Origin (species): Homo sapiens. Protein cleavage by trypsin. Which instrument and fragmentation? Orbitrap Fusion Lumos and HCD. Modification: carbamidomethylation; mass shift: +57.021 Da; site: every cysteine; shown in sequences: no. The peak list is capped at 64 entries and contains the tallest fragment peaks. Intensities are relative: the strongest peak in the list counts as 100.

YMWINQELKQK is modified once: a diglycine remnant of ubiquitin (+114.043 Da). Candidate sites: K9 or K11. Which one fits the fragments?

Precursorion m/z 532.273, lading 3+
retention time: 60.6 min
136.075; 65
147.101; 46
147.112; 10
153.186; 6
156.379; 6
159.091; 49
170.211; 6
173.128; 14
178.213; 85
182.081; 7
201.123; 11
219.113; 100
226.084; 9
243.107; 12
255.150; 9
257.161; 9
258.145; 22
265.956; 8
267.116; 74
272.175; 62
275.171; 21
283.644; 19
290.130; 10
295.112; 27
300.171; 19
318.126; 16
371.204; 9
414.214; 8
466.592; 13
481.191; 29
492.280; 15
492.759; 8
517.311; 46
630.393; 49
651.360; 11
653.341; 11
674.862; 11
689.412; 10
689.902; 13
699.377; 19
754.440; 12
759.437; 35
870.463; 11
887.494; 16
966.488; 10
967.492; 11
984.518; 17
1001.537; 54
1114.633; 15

Site: K9. Peptide: YMWINQELK(gg)QK. On the basis of y1 at 147.112 and y2 at 275.171, the site that fits is K9, not K11.

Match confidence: almost certain
Fragment matches: y1 (147.112), y2 (275.171), y3 (517.311), y4 (630.393), y5 (759.437), y6 (887.494), y7 (1001.537), y8 (1114.633), b2 (295.112), b3 (481.191), y2-H2O (257.161), y2-NH3 (258.145), y6-NH3 (870.463), y7-NH3 (984.518), y7-NH3(2+) (492.759), a2 (267.116), internal NQ (243.107), internal WI-CO (272.175), internal MW-CO (290.130), internal WI (300.171), internal MW (318.126), internal K(gg)Q (371.204), internal WIN (414.214), immonium Y (136.075), immonium W (159.091)